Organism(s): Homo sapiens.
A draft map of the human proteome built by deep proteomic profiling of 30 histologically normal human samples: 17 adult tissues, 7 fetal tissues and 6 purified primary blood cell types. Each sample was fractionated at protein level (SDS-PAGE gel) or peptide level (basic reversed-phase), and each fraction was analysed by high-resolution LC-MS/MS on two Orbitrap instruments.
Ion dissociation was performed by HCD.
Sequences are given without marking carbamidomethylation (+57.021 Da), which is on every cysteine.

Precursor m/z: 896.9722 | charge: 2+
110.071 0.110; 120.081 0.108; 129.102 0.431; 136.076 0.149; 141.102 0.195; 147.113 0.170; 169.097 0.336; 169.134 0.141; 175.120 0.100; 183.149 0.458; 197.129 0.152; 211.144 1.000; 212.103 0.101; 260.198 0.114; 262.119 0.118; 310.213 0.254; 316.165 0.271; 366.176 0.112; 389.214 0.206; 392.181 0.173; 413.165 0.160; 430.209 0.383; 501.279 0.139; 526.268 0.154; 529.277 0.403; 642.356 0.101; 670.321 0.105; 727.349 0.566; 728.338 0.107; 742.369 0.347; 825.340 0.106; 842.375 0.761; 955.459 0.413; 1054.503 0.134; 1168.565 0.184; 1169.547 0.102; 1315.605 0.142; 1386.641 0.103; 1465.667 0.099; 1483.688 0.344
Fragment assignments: 147.113 (y1), 389.214 (y4), 526.268 (y5), 670.321 (y7), 727.349 (y8), 842.375 (y9), 955.459 (y10), 1168.565 (y12), 742.369 (y15(2+)), 211.144 (b2), 310.213 (b3), 129.102 (y1-18), 183.149 (a2), 141.102 (int PA-28), 169.097 (int PA), 169.134 (int PV-28), 197.129 (int PV), 262.119 (int FN), 316.165 (int PAF), 430.209 (int PAFN), 529.277 (int PAFNV), 110.071 (imm(H)), 120.081 (imm(F))
First choice: LPVPAFNVIN(+0.98)GGSHAGNK - 99%
Modifications: deamidation on N10 | Molecular formula: C80H125N23O24 | Theoretical neutral mass: 1791.9268 Da | Precursor mass error: +1.7 ppm | Matched intensity: 76% | Precursor neutral mass: 1791.930 Da